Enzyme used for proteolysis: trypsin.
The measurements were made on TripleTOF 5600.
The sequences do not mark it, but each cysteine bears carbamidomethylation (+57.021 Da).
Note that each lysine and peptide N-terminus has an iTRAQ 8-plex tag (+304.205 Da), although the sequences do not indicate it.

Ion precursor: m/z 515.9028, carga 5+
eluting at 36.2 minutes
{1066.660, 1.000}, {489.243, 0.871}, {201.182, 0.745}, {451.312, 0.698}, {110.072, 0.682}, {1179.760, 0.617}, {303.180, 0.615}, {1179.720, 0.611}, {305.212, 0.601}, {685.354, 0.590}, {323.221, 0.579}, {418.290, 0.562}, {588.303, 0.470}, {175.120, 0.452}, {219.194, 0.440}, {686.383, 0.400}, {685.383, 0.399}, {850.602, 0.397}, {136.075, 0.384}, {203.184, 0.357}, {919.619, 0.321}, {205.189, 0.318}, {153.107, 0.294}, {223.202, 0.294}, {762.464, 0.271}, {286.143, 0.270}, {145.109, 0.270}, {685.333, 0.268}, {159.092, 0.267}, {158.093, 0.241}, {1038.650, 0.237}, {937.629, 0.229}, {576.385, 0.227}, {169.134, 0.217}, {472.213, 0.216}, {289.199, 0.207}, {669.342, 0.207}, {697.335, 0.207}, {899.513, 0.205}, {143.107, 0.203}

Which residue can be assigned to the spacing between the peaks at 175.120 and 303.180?
A residue mass of 128.059, that of glutamine (Q), matches the observed gap of 128.060.

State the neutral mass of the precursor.
2574.478 Da [(m/z − 1.00728) × 5].

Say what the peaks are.
175.12 -> y1 +R, 303.18 -> y2 +Q, 489.24 -> y4 +GE, 588.30 -> y5 +V, 685.35 -> y6 +P, 418.29 -> b1 +L, 850.60 -> b2 +K, 937.63 -> b3 +S, 1066.66 -> b4 +E, 1179.76 -> b5 +L, 158.09 -> y1-NH3, 472.21 -> y4-NH3, 286.14 -> y5-NH3++, 919.62 -> b3-H2O, 762.46 -> int KSEL, 305.21 -> whole tag

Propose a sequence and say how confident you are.
1. LKSELVANNVTLPVGEQR - firm

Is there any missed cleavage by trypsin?
1, C-terminal to K2.

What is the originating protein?
Thymopoietin (TMPO, A0ABI7Z603), residues 16 to 33.

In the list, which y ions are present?
y1, y2, y4, y5 and y6.